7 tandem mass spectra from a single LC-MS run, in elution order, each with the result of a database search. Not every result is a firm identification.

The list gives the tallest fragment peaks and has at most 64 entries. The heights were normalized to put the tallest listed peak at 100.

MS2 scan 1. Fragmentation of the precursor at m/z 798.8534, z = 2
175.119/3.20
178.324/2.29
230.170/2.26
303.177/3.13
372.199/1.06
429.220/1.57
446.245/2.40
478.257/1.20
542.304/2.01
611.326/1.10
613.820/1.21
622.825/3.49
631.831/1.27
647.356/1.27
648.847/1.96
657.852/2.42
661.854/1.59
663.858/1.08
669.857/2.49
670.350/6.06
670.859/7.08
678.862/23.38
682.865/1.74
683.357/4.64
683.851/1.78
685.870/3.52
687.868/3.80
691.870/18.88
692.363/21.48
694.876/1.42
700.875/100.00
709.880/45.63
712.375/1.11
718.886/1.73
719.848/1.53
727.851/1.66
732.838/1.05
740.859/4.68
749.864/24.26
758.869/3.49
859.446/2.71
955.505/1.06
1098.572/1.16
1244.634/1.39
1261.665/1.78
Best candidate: (tmt)-SES(ph)RTSLGS(ph)QR
Conf.: tentative
Alternatives: (tmt)-SESRTS(ph)LGS(ph)QR, doubtful; (tmt)-SESRT(ph)SLGS(ph)QR, doubtful; (tmt)-S(ph)ESRTSLGS(ph)QR, doubtful
Positional isomers that this scan does not fully resolve.
Annotated peaks (first sequence):
* 175.12 = y1
* 303.18 = y2
* 446.25 = b2
* 372.20 = y3-H3PO4
* 429.22 = y4-H3PO4
* 542.30 = y5-H3PO4
* 859.45 = b6-H3PO4
* 749.86 = precursor-H3PO4 2+
* 230.17 = whole tag

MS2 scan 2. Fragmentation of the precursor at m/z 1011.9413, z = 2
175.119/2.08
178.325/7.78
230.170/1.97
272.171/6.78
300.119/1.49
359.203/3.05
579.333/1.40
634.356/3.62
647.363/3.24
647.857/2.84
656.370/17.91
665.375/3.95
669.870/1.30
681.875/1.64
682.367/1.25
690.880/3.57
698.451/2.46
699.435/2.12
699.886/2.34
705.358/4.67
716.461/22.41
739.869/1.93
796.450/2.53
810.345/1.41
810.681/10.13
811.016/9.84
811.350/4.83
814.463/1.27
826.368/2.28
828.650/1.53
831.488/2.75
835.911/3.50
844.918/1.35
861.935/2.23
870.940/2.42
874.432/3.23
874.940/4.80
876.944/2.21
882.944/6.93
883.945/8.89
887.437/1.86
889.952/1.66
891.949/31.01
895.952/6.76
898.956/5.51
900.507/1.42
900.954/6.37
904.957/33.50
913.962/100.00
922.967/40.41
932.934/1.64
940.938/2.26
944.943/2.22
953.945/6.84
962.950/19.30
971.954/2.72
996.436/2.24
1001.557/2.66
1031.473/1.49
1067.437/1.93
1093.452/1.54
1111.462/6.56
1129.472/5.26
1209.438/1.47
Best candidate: (ac)-SSTES(ph)PGRTS(ph)DK(tmt)SPR
Conf.: tentative
Alternatives: (ac)-S(ph)STESPGRTS(ph)DK(tmt)SPR, doubtful; (ac)-SS(ph)TESPGRTS(ph)DK(tmt)SPR, doubtful; (ac)-SSTES(ph)PGRT(ph)SDK(tmt)SPR, doubtful
Positional isomers that this scan does not fully resolve.
Annotated peaks (first sequence):
* 175.12 = y1
* 272.17 = y2
* 359.20 = y3
* 716.46 = y4
* 831.49 = y5
* 705.36 = y10 2+
* 698.45 = y4-H2O
* 699.44 = y4-NH3
* 814.46 = y5-NH3
* 900.51 = y6-H3PO4
* 1001.56 = y7-H3PO4
* 579.33 = y8-H3PO4 2+
* 656.37 = y10-H3PO4 2+
* 739.87 = y11-H3PO4 2+
* 300.12 = b3-H2O
* 826.37 = b8-H3PO4
* 1209.44 = b11-H3PO4
* 962.95 = precursor-H3PO4 2+
* 230.17 = whole tag

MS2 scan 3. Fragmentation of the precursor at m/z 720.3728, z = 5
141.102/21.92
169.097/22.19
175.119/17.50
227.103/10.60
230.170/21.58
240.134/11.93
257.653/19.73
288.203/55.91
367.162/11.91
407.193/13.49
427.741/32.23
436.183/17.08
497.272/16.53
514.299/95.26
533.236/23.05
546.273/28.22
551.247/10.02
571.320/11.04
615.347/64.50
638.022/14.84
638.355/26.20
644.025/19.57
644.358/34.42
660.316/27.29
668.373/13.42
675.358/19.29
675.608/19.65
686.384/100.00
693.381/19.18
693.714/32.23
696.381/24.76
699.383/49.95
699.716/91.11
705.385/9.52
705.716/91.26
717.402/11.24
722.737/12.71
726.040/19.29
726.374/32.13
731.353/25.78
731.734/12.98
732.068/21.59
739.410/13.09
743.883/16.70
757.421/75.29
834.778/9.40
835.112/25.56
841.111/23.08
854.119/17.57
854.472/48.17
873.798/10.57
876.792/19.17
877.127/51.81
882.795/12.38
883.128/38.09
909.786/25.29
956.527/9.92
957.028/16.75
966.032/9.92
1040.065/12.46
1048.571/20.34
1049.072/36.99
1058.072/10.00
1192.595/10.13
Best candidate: (tmt)-NSDNAPEK(tmt)GNK(tmt)S(ph)PSPPPDGSPAATPEIR
Conf.: tentative
Alternatives: (tmt)-NSDNAPEK(tmt)GNK(tmt)SPSPPPDGS(ph)PAATPEIR, tentative; (tmt)-NSDNAPEK(tmt)GNK(tmt)SPS(ph)PPPDGSPAATPEIR, doubtful
Positional isomers that this scan does not fully resolve.
Annotated peaks (first sequence):
* 175.12 = y1
* 288.20 = y2
* 514.30 = y4
* 257.65 = y4 2+
* 615.35 = y5
* 686.38 = y6
* 757.42 = y7
* 854.47 = y8
* 427.74 = y8 2+
* 546.27 = b3
* 660.32 = b4
* 731.35 = b5
* 497.27 = y4-NH3
* 668.37 = y6-H2O
* 739.41 = y7-H2O
* 1192.60 = y12-H2O
* 956.53 = b12-H3PO4 2+
* 1048.57 = b14-H3PO4 2+
* 240.13 = int(PAA)
* 367.16 = int(PPDG)
* 407.19 = int(PPPD)
* 551.25 = int(PPPDGS)
* 230.17 = whole tag
* 957.03 = b12-H3PO4 2+ iso1
* 1049.07 = b14-H3PO4 2+ iso1

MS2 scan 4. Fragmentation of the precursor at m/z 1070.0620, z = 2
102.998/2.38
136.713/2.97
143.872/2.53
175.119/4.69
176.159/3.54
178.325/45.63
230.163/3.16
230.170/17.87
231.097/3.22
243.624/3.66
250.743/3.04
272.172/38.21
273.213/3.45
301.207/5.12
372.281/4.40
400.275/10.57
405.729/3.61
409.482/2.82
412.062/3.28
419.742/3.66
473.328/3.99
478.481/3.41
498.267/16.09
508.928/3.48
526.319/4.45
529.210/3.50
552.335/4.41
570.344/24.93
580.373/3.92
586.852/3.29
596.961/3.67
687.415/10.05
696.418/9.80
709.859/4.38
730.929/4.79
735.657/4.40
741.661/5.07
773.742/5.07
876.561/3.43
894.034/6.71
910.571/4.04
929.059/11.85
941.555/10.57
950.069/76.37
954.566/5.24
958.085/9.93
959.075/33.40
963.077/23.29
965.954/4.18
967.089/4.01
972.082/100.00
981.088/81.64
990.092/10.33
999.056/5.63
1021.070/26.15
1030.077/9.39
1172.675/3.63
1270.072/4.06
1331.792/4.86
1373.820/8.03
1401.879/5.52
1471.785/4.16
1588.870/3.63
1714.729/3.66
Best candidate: (tmt)-AVTS(ph)PPRVK(tmt)S(ph)PEPR
Conf.: leaning
Alternatives: (tmt)-AVT(ph)SPPRVK(tmt)S(ph)PEPR, doubtful
Positional isomers that this scan does not fully resolve.
Annotated peaks (first sequence):
* 175.12 = y1
* 272.17 = y2
* 498.27 = y4
* 1471.79 = y10
* 301.21 = b1
* 400.28 = b2
* 1373.82 = y10-H3PO4
* 687.42 = y10-H3PO4 2+
* 570.34 = b4-H3PO4
* 273.21 = a1
* 372.28 = a2
* 473.33 = a3
* 1021.07 = precursor-H3PO4 2+
* 230.17 = whole tag

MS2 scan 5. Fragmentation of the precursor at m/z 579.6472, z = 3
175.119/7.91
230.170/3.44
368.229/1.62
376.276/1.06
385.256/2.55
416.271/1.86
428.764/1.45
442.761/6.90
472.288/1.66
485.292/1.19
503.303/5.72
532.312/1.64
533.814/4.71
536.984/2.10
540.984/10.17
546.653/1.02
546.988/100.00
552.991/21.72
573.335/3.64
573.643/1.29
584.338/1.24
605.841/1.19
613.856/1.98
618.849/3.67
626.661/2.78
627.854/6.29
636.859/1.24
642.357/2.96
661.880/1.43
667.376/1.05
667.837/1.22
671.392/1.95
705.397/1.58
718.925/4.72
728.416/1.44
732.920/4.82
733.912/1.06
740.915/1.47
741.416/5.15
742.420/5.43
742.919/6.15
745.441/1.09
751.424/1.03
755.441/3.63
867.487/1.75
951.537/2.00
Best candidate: (tmt)-SVSPAGRIS(ph)TSPIR
Conf.: confident
Modified residues: a TMT 6/10/11-plex tag on the N-terminus and phosphorylation on S9
Annotated peaks:
* 175.12 = y1
* 385.26 = y3
* 472.29 = y4
* 573.34 = y5
* 416.27 = b2
* 503.30 = b3
* 671.39 = b5
* 728.42 = b6
* 442.76 = b7 2+
* 368.23 = y3-NH3
* 642.36 = y6-H3PO4
* 755.44 = y7-H3PO4
* 661.88 = y13-H3PO4 2+
* 485.29 = b3-H2O
* 867.49 = b7-NH3
* 533.81 = b9-H3PO4 2+
* 584.34 = b10-H3PO4 2+
* 627.85 = b11-H3PO4 2+
* 667.84 = b11-H2O 2+
* 732.92 = b13-H3PO4 2+
* 546.99 = precursor-H3PO4 3+
* 573.64 = precursor-H2O 3+
* 230.17 = whole tag

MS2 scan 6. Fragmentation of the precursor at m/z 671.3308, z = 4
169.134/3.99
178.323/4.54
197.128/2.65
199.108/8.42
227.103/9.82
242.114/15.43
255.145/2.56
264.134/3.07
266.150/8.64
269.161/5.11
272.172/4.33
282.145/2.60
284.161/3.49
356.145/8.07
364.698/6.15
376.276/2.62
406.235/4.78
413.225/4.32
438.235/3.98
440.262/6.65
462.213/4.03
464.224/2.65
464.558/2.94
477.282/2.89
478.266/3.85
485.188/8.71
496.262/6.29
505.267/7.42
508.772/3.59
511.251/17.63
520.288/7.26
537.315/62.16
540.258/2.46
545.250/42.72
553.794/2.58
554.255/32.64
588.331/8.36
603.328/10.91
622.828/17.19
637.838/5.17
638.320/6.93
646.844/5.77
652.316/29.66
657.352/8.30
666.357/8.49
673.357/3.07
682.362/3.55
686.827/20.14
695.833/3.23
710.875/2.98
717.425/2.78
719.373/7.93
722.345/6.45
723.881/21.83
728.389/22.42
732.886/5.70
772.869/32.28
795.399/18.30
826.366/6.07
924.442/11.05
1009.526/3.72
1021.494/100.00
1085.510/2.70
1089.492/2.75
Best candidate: (tmt)-RSDS(ph)APPSPVSATVPEEEPPAPR
Conf.: fairly confident
Modified residues: a TMT 6/10/11-plex tag on the N-terminus and phosphorylation on S4
Annotated peaks:
* 272.17 = y2
* 440.26 = y4
* 537.32 = y5
* 269.16 = y5 2+
* 666.36 = y6
* 795.40 = y7
* 924.44 = y8
* 1021.49 = y9
* 511.25 = y9 2+
* 588.33 = b3
* 826.37 = b5
* 462.21 = b6 2+
* 554.26 = b8 2+
* 652.32 = b10 2+
* 695.83 = b11 2+
* 255.15 = y2-NH3
* 520.29 = y5-NH3
* 638.32 = y12-NH3 2+
* 657.35 = b4-H3PO4
* 728.39 = b5-H3PO4
* 364.70 = b5-H3PO4 2+
* 413.23 = b6-H3PO4 2+
* 1009.53 = b8-H3PO4
* 1089.49 = b8-H2O
* 505.27 = b8-H3PO4 2+
* 545.25 = b8-H2O 2+
* 553.79 = b9-H3PO4 2+
* 603.33 = b10-H3PO4 2+
* 686.83 = b11-H2O 2+
* 682.36 = b12-H3PO4 2+
* 722.35 = b12-H2O 2+
* 732.89 = b13-H3PO4 2+
* 772.87 = b13-H2O 2+
* 169.13 = int(PV-CO)
* 197.13 = int(PV)
* 199.11 = int(PE-CO)
* 227.10 = int(PE)
* 264.13 = int(PPS-H2O)
* 266.15 = int(APP)
* 282.15 = int(PPS)
* 284.16 = int(SPV)
* 356.15 = int(PEE)
* 478.27 = int(PPSPV)
* 485.19 = int(PEEE)

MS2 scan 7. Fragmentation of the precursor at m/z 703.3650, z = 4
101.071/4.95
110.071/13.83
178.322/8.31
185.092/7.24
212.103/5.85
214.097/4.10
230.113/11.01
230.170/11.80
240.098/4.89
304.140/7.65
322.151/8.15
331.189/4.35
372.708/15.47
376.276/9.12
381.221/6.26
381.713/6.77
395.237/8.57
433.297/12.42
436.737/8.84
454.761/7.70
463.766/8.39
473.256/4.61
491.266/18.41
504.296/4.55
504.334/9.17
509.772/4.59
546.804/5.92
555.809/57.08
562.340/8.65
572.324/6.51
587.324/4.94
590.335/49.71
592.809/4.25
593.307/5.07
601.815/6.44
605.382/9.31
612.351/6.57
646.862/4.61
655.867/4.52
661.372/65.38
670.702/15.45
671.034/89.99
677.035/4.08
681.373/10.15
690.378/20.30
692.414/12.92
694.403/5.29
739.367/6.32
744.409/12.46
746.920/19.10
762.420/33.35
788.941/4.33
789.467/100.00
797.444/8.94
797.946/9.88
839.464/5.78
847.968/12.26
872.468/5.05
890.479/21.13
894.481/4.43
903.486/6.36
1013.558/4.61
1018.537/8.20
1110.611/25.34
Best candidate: (tmt)-SSSVATQQTTLSS(ph)IPSHPSTAGK(tmt)
Conf.: tentative
Alternatives: (tmt)-SSSVATQQTTLS(ph)SIPSHPSTAGK(tmt), tentative
Positional isomers that this scan does not fully resolve.
Annotated peaks (first sequence):
* 376.28 = y1
* 433.30 = y2
* 504.33 = y3
* 605.38 = y4
* 692.41 = y5
* 789.47 = y6
* 395.24 = y6 2+
* 463.77 = y7 2+
* 1013.56 = y8
* 1110.61 = y9
* 555.81 = y9 2+
* 612.35 = y10 2+
* 739.37 = y12 2+
* 491.27 = b3
* 590.34 = b4
* 661.37 = b5
* 762.42 = b6
* 890.48 = b7
* 1018.54 = b8
* 454.76 = y7-H2O 2+
* 546.80 = y9-H2O 2+
* 646.86 = y11-H3PO4 2+
* 690.38 = y12-H3PO4 2+
* 746.92 = y13-H3PO4 2+
* 797.44 = y14-H3PO4 2+
* 847.97 = y15-H3PO4 2+
* 473.26 = b3-H2O
* 572.32 = b4-H2O
* 744.41 = b6-H2O
* 872.47 = b7-H2O
* 562.34 = a4
* 185.09 = int(PS)
* 212.10 = int(TQ-H2O)
* 230.11 = int(TQ)
* 304.14 = int(PSH-H2O)
* 322.15 = int(PSH)
* 101.07 = immonium Q
* 110.07 = immonium H
* 230.17 = whole tag
* 797.95 = y14-H3PO4 2+ iso1

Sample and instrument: Sampled organism(s): Mus musculus. Sample details: strain: C57BL/6J; material: quadriceps muscle; extract: TiO2 phosphopeptide enrichment (acetyl-lysine flow-through); sex: male; mixed groups: young, aged, aged + Corylin, pooled reference. The digestion used trypsin. Measured on Orbitrap Fusion Lumos.